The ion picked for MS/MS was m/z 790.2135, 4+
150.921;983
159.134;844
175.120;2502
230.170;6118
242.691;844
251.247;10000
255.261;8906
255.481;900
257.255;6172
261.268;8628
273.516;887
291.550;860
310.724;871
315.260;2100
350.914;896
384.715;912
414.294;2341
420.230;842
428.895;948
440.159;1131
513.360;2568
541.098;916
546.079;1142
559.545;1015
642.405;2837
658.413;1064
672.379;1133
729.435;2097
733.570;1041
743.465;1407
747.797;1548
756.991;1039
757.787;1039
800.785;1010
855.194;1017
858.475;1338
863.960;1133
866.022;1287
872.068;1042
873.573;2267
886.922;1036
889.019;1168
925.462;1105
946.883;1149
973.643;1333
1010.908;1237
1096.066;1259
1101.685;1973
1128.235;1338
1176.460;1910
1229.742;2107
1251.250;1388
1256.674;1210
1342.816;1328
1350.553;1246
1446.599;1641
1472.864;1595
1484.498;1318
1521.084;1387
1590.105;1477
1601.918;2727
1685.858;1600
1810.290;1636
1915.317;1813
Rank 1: [TMT6plex]-IAVESEQTK[TMT6plex]LEELQEVIDK[TMT6plex]LR
Chance of being right: 99%
Molecular formula: C131[13C]12H244N31[15N]3O44
Precursor mass error: +1.1 ppm
Bond coverage: 10 of 20
Protein match: FHA domain-containing protein (MGAL_10B009428, A0A8B6FS94)
Residues: 744-764
Order taken from the database: I1-A2, Q7-E12, E15-V16, I17-L20
Fragment assignments: 175.120 -> y1, 873.573 -> y5, 1101.685 -> y7, 1229.742 -> y8, 1342.816 -> y9, 414.294 -> b2, 513.360 -> b3, 642.405 -> b4, 729.435 -> b5, 858.475 -> b6, 743.465 -> y4-NH3, 315.260 -> a1, 230.170 -> whole tag

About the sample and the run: Organism of origin: Mytilus galloprovincialis. Experimental condition: run type: fraction series; material: gills; mixed conditions: control, solvent control (acetone) and TDCPP 10 µg/L at 7 and 28 days; extract: high pH reversed-phase peptide fraction; fraction: fraction 5. Peptides were generated by digestion with trypsin. Instrument of acquisition: LTQ Orbitrap Elite.